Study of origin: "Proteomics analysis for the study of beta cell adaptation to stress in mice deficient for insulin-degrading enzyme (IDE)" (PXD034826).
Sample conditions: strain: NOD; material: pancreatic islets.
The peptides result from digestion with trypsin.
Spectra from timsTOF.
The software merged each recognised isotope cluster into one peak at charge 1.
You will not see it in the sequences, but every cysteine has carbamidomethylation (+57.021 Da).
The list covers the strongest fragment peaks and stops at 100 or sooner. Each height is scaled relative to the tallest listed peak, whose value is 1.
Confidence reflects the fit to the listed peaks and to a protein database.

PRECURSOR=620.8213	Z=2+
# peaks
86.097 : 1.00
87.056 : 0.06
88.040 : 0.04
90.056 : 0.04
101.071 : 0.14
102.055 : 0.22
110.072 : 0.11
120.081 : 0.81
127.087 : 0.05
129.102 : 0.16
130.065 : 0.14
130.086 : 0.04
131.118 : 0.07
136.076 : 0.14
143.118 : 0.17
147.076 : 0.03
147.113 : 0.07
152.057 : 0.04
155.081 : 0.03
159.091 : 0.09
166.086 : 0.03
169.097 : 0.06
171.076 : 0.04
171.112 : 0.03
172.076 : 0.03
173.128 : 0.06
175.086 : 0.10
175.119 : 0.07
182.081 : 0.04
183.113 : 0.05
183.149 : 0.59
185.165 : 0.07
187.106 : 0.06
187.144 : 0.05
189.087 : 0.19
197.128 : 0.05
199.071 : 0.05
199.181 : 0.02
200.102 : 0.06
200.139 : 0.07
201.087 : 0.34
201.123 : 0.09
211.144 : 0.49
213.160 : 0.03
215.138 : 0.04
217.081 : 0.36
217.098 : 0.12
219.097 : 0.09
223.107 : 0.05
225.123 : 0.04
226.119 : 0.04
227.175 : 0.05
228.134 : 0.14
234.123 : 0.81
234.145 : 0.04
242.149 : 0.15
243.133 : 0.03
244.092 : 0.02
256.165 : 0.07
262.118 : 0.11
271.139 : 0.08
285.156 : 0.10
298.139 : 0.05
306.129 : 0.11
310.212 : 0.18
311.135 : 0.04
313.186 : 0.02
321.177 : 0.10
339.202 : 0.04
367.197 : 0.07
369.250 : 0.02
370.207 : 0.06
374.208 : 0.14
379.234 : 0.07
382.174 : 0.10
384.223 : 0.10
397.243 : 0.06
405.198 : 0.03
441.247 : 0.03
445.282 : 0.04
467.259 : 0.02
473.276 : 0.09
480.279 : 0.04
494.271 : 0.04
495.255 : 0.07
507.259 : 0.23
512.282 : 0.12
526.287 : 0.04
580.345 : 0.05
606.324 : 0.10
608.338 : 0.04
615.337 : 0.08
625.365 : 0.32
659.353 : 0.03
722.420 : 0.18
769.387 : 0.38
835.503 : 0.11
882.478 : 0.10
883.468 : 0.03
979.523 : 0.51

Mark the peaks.
147.11 [y1] | 234.15 [y2] | 321.18 [y3] | 507.26 [y4] | 606.32 [y5] | 769.39 [y6] | 882.48 [y7] | 979.52 [y8] | 262.12 [b2] | 129.10 [y1-H2O] | 130.09 [y1-NH3] | 87.06 [a1] | 234.12 [a2] | 374.21 [internal PIY] | 473.28 [internal PIYV] | 659.35 [internal PIYVW] | 86.10 [imm. L/I] | 120.08 [imm. F] | 136.08 [imm. Y] | 159.09 [imm. W]

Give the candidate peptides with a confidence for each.
NFPIYVWSSK (99%)

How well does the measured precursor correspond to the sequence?
Theoretical m/z 620.8217; mass error -0.6 ppm.